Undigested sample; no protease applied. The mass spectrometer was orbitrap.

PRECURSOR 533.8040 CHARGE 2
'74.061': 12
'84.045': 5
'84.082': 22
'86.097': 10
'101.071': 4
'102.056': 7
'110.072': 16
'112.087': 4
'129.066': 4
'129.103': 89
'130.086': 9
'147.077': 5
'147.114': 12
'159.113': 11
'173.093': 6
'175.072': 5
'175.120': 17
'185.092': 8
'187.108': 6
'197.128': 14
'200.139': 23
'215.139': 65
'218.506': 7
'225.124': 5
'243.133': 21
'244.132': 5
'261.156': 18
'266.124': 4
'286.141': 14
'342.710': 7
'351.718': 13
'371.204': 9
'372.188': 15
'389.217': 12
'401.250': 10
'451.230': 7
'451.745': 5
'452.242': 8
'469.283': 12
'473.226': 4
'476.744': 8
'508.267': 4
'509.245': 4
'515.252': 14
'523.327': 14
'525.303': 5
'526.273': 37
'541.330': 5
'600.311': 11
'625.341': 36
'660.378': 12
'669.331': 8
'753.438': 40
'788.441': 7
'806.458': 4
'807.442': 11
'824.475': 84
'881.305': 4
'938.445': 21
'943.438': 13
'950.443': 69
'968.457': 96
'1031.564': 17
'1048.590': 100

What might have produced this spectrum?
ELAKVHQNK 0.99

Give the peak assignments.
- immonium E-H2O, 84.045
- immonium K-NH3, 84.082
- immonium L/I, 86.097
- immonium Q, 101.071
- a1, 102.056
- immonium H, 110.072
- y1-H2O, 129.103
- y1-NH3, 130.086
- y1, 147.114
- internal AK, 200.139
- a2, 215.139
- b2-H2O, 225.124
- b2, 243.133
- y2-NH3, 244.132
- y2, 261.156
- internal HQ, 266.124
- y3-H2O, 371.204
- y3-NH3, 372.188
- y3, 389.217
- b8-H2O++, 451.745
- b8-NH3++, 452.242
- y8++, 469.283
- y4-NH3, 509.245
- b5-H2O, 523.327
- y4, 526.273
- b5, 541.330
- y5, 625.341
- b6-H2O, 660.378
- y6, 753.438
- b7-H2O, 788.441
- b7, 806.458
- y7-NH3, 807.442
- y7, 824.475

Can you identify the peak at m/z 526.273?
m/z 526.273: y4, the last 4 residues (HQNK), charge 1+.